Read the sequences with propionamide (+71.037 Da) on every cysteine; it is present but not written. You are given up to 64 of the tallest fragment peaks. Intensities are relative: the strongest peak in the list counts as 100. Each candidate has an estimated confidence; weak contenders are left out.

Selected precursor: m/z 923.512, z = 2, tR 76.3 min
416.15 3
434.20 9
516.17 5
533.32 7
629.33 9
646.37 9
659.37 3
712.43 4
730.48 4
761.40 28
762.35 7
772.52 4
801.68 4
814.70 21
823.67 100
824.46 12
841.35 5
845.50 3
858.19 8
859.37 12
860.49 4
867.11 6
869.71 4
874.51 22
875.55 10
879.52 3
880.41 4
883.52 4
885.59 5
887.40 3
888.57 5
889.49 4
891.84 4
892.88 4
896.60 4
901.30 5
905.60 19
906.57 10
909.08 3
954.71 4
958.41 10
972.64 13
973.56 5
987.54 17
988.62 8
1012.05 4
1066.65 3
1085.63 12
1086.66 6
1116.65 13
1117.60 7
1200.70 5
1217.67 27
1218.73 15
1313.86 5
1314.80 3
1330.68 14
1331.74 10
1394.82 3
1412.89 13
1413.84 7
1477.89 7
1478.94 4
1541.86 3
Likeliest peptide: LSPAFLTELIDLVETGK
Match confidence: 0.99
Theoretical neutral mass: 1845.0135 Da | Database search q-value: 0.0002 | Measured neutral mass: 1845.009 Da
Matched peaks:
416.15 3 y4-H2O
434.20 9 y4
516.17 5 unknown
533.32 7 y5
629.33 9 b6
646.37 9 y6
659.37 3 unknown
712.43 4 b7-H2O
730.48 4 b7
761.40 28 y7
762.35 7 y7 isotope
772.52 4 unknown
801.68 4 unknown
814.70 21 unknown
823.67 100 y15++
824.46 12 unknown
841.35 5 b8-H2O
845.50 3 unknown
858.19 8 unknown
859.37 12 b8
860.49 4 b8 isotope
867.11 6 y16++
869.71 4 unknown
874.51 22 y8
875.55 10 y8 isotope
879.52 3 unknown
880.41 4 unknown
883.52 4 unknown
885.59 5 unknown
887.40 3 unknown
888.57 5 unknown
889.49 4 unknown
891.84 4 unknown
892.88 4 unknown
896.60 4 unknown
901.30 5 unknown
905.60 19 unknown
906.57 10 unknown
909.08 3 unknown
954.71 4 unknown
958.41 10 unknown
972.64 13 b9
973.56 5 b9 isotope
987.54 17 y9
988.62 8 y9 isotope
1012.05 4 unknown
1066.65 3 unknown
1085.63 12 b10
1086.66 6 b10 isotope
1116.65 13 y10
1117.60 7 y10 isotope
1200.70 5 unknown
1217.67 27 y11
1218.73 15 y11 isotope
1313.86 5 unknown
1314.80 3 unknown
1330.68 14 y12
1331.74 10 y12 isotope
1394.82 3 b13-H2O
1412.89 13 b13
1413.84 7 b13 isotope
1477.89 7 y13
1478.94 4 y13 isotope
1541.86 3 b14

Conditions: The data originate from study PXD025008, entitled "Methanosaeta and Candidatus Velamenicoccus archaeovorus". Experimental condition: run type: fraction series; organism: Methanosaeta and Candidatus Velamenicoccus archaeovorus (enrichment culture); material: cells; medium: methanogenic medium with limonene as carbon source; extract: 10 000 S pellet (10kS cells); fraction: gel slice 02. The peptides come from proteins digested with trypsin. The mass spectrometer used was LTQ Orbitrap Velos, with CID as the fragmentation method. The fragment scans are low resolution (about ±0.5 m/z).